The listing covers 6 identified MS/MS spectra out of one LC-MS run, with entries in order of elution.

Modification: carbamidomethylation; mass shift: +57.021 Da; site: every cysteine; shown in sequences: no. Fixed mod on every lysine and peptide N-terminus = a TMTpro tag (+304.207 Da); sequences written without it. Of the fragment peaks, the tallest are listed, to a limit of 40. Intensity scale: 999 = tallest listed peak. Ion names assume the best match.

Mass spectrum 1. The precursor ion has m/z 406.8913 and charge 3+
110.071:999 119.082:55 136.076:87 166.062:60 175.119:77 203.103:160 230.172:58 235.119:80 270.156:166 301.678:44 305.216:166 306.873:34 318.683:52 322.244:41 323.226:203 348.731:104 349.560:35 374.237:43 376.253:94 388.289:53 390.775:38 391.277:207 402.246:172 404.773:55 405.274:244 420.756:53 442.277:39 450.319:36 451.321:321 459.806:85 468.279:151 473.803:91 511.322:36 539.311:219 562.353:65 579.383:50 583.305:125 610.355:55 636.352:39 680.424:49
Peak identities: 175.119 (y1 +R), 402.246 (y3 +LN), 539.311 (y4 +H), 270.156 (y4(2+)), 636.352 (y5 +P), 318.683 (y5(2+)), 468.279 (b1 +Y), 583.305 (b2 +D), 235.119 (PH internal), 110.071 (imm(H)), 136.076 (imm(Y)), 305.216 (tag ion)
Hits: {"YDPHLNR": "95%"}
Formula: C48[13C]7H84N14[15N]2O15; Theoretical neutral mass: 1217.6478 Da; Species: Homo sapiens

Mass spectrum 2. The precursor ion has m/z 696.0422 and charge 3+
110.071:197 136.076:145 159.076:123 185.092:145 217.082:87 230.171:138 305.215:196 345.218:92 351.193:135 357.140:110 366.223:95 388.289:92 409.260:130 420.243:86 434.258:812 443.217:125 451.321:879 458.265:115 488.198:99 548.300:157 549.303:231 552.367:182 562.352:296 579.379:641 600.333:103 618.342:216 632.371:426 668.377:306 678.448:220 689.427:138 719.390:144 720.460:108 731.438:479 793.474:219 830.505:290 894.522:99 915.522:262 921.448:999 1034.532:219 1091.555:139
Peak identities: 451.321 (y1 +K), 579.379 (y2 +Q), 678.448 (y3 +V), 793.474 (y4 +D), 894.522 (y5 +T), 434.258 (b1 +E), 618.342 (b3 +PS), 719.390 (b4 +T), 921.448 (b6 +SD), 1034.532 (b7 +L), 1091.555 (b8 +G), 562.352 (y2-17), 600.333 (b3-18), 159.076 (GT internal), 185.092 (PS internal), 217.082 (TD internal), 488.198 (PSTSD internal), 305.215 (tag ion)
Hits: {"EPSTSDLGTTDVQK": "99%"}
Formula: C76[13C]14H150N18[15N]4O33; Theoretical neutral mass: 2085.1087 Da; Species: Homo sapiens
Probably mixed in: AGGAAVVITEPEHTK, 3+, precursor 696.74. Ions: 552.367 (y2), 632.371 (b5), 689.427 (y3), 731.438 (b6), 830.505 (b7), 915.522 (y5)

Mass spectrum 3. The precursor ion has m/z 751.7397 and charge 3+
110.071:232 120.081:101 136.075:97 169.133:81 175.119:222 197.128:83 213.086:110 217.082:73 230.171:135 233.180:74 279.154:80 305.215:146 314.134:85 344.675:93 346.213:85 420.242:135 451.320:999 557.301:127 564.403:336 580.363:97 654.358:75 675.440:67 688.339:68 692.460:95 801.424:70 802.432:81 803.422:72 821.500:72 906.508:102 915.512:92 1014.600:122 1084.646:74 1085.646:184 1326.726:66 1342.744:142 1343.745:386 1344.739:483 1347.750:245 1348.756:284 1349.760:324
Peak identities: 451.320 (y1 +K), 580.363 (y2 +E), 420.242 (b1 +D), 557.301 (b2 +H), 279.154 (b2(2+)), 688.339 (b3 +M), 344.675 (b3(2+)), 801.424 (b4 +L), 675.440 (y3-18), 110.071 (imm(H)), 305.215 (tag ion)
Hits: {"DHMLIPVSM[Oxidation]SELEK": "90%"}
Formula: C86[13C]14H167N19[15N]4O30S2; Theoretical neutral mass: 2252.2042 Da; Species: Homo sapiens

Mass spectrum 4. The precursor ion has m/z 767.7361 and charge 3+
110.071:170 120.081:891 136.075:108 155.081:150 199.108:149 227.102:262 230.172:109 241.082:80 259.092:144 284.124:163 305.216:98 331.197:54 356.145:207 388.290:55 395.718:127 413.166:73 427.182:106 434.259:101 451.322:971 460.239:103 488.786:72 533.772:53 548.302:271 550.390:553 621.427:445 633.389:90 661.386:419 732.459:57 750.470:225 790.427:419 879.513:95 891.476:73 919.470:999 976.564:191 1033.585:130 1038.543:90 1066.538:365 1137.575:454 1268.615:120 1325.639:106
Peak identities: 451.322 (y1 +K), 550.390 (y2 +V), 621.427 (y3 +A), 750.470 (y4 +E), 879.513 (y5 +E), 976.564 (y6 +P), 488.786 (y6(2+)), 1033.585 (y7 +G), 434.259 (b1 +E), 548.302 (b2 +N), 661.386 (b3 +I), 790.427 (b4 +E), 919.470 (b5 +E), 1066.538 (b6 +F), 1137.575 (b7 +A), 1268.615 (b8 +M), 1325.639 (b9 +G), 732.459 (y4-18), 633.389 (a3), 891.476 (a5), 1038.543 (a6), 155.081 (GP internal), 199.108 (PE-28 internal), 227.102 (PE internal), 241.082 (EE-18 internal), 259.092 (EE internal), 284.124 (GPE internal), 356.145 (PEE internal), 413.166 (GPEE internal), 427.182 (PEEA internal), 120.081 (imm(F)), 305.216 (tag ion)
Hits: {"ENIEEFAMGPEEAVK": "99%"}
Formula: C89[13C]14H163N19[15N]4O33S; Theoretical neutral mass: 2300.1855 Da; Species: Homo sapiens

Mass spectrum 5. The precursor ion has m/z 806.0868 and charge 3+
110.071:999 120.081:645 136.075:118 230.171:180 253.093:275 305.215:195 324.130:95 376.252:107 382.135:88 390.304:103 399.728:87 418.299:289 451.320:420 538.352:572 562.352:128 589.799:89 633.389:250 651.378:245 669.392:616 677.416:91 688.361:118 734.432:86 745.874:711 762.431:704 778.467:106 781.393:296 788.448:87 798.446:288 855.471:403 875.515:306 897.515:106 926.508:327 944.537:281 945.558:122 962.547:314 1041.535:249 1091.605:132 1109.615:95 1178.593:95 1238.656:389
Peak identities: 451.320 (y1 +K), 538.352 (y2 +S), 669.392 (y3 +M), 855.471 (y4 +W), 926.508 (y5 +A), 1041.535 (y6 +D), 1178.593 (y7 +H), 589.799 (y7(2+)), 418.299 (b1 +I), 562.352 (b3 +GS), 633.389 (b4 +A), 762.431 (b5 +E), 875.515 (b6 +L), 962.547 (b7 +S), 1109.615 (b8 +F), 1238.656 (b9 +E), 688.361 (b10(2+) +H), 745.874 (b11(2+) +D), 781.393 (b12(2+) +A), 651.378 (y3-18), 944.537 (b7-18), 1091.605 (b8-18), 390.304 (a1), 734.432 (a5), 253.093 (HD internal), 324.130 (HDA internal), 382.135 (EHD internal), 110.071 (imm(H)), 120.081 (imm(F)), 305.215 (tag ion)
Hits: {"IGSAELSFEHDAWMSK": "99%"}
Formula: C96[13C]14H168N22[15N]4O32S; Theoretical neutral mass: 2415.2390 Da; Species: Homo sapiens

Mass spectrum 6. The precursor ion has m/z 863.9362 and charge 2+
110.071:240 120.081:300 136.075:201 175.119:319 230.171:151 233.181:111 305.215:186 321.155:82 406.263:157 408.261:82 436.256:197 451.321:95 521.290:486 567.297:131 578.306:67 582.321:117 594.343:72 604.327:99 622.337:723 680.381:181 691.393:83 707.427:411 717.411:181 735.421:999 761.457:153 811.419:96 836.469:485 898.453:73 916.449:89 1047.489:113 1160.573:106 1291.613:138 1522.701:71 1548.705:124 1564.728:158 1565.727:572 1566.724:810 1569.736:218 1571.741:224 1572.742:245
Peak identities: 175.119 (y1 +R), 916.449 (y8), 1047.489 (y9 +M), 1160.573 (y10 +L), 1291.613 (y11 +M), 436.256 (b1 +M), 567.297 (b2 +M), 680.381 (b3 +L), 811.419 (b4 +M), 898.453 (b5 +S), 321.155 (y2-17), 408.261 (a1), 120.081 (imm(F)), 136.075 (imm(Y)), 305.215 (tag ion)
Hits: {"MMLMSTATAFYR": "99%"}
Formula: C70[13C]7H124N16[15N]2O20S3; Theoretical neutral mass: 1725.8577 Da; Species: Homo sapiens

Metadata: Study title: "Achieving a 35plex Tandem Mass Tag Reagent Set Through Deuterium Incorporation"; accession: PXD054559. The sample comes from Homo sapiens. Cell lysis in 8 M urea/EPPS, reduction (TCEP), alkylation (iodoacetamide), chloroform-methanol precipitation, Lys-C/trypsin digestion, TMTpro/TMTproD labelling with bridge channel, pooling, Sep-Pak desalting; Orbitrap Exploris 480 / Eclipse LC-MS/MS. Sample details: material: cells. Digestion protease: trypsin. Dissociation method: HCD.